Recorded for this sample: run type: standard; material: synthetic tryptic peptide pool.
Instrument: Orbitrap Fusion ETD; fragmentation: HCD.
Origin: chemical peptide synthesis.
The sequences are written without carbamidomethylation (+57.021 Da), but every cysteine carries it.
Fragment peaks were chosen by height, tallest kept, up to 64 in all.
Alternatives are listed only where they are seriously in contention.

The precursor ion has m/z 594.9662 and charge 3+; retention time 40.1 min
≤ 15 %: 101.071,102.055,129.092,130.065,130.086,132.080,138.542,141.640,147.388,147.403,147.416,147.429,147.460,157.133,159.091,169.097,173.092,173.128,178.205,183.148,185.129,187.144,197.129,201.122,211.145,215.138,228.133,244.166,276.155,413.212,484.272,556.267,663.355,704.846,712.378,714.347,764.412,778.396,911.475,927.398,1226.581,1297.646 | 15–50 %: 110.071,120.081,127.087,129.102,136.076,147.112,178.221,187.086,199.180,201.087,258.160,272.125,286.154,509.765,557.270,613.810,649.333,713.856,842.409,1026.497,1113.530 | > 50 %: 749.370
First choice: VWAEALSDFTHLHEK
Posterior probability: 99%
Other possibilities: none
Mods: none | Share of listed intensity explained: 69% | Bond coverage: 12 of 14 | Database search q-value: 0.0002 | Termini: one end was not made by the enzyme | Stretches of unproven order: F9-T10, H11-L12
Assignments: Imm-E 102.055 | Imm-H 110.071 | Imm-F 120.081 | y1-H2O 129.102 | y1-NH3 130.086 | y1 147.112 | int AL-CO 157.133 | Imm-W 159.091 | int AE-CO 173.092 | int LS-CO 173.128 | int AL 185.129 | int AE 201.087 | int LS 201.122 | a2 258.160 | int AEA 272.125 | y2 276.155 | b2 286.154 | y3 413.212 | b5 557.270 | y10^2 613.810 | y11^2 649.333 | y5 663.355 | y12-H2O^2 704.846 | y12^2 713.856 | y12^2 M+1 714.347 | y13^2 749.370 | y14^2 842.409 | y7 911.475 | y8 1026.497 | y9 1113.530 | y11 1297.646